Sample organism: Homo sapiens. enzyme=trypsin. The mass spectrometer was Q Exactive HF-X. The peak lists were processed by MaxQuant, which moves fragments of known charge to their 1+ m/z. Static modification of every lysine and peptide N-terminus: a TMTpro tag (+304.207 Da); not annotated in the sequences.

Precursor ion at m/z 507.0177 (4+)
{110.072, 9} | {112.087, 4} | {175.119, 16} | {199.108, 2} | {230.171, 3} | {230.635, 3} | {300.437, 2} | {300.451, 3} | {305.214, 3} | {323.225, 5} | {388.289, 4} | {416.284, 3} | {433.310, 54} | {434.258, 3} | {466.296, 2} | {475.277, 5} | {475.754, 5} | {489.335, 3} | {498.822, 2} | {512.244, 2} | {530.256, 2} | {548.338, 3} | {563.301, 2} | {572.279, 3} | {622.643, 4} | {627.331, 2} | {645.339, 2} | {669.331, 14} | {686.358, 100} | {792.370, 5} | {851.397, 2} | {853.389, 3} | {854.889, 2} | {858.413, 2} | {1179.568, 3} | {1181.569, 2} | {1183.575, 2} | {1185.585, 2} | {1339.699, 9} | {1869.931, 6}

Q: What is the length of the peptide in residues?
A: Number of residues: 11.

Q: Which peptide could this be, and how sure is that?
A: {"EENDKDPERER": "high"}

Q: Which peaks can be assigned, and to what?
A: 175.119: y1 +R; 230.635: y3++ +RE; 686.358: y5 +PE; 434.258: b1 +E; 563.301: b2 +E; 792.370: b4 +ND; 1339.699: b6 +KD; 572.279: y4-NH3; 669.331: y5-NH3; 512.244: internal-PERE; 548.338: internal-DK; 112.087: imm. R-NH3; 305.214: cleaved tag

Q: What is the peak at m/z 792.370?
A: mz=792.370; ion=b4; description=the first 4 residues (EEND), charge 1+

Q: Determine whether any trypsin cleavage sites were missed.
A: 2, namely after K5 and R9.

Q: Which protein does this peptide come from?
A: Eukaryotic translation initiation factor 3 subunit A (EIF3A, Q14152), residues 1217 to 1227.